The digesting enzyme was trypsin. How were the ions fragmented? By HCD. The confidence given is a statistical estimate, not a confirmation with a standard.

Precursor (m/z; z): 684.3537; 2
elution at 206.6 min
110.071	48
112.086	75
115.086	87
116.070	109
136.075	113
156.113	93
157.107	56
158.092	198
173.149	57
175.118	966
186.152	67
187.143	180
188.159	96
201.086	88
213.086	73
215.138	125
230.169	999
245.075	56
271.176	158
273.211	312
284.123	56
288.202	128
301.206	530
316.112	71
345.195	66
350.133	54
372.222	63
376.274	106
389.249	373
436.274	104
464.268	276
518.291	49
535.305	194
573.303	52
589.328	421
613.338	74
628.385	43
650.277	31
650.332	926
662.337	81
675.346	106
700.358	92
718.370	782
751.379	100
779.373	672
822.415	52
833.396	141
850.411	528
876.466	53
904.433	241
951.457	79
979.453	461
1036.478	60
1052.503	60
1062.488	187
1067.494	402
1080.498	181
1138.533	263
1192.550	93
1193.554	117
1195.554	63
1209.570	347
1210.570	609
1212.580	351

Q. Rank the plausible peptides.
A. (tmt)-AYADEAETLR
Reliability: 0.99

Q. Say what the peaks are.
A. {"175.12": "y1", "288.20": "y2", "389.25": "y3", "518.29": "y4", "589.33": "y5", "718.37": "y6", "833.40": "y7", "904.43": "y8", "1067.49": "y9", "301.21": "b1", "464.27": "b2", "535.31": "b3", "650.33": "b4", "779.37": "b5", "850.41": "b6", "979.45": "b7", "1080.50": "b8", "157.11": "y1-H2O", "158.09": "y1-NH3", "271.18": "y2-NH3", "372.22": "y3-NH3", "700.36": "y6-H2O", "1062.49": "b8-H2O", "273.21": "a1", "436.27": "a2", "751.38": "a5", "822.42": "a6", "951.46": "a7", "1052.50": "a8", "675.35": "precursor-H2O²⁺", "187.14": "internal TL-CO", "201.09": "internal EA", "215.14": "internal TL", "245.08": "internal DE", "316.11": "internal ADE", "350.13": "internal YAD", "112.09": "immonium R-NH3", "136.08": "immonium Y", "230.17": "tag ion"}

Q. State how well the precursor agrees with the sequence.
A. The m/z calculates to 684.3539, so the error is -0.2 ppm.

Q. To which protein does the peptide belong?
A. UBX domain-containing protein (CHLRE_06g293900v5, A0A2K3DQG3), residues 660 to 669.

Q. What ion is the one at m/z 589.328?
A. m/z 589.328 = y5; the last 5 residues (AETLR), charge 1+.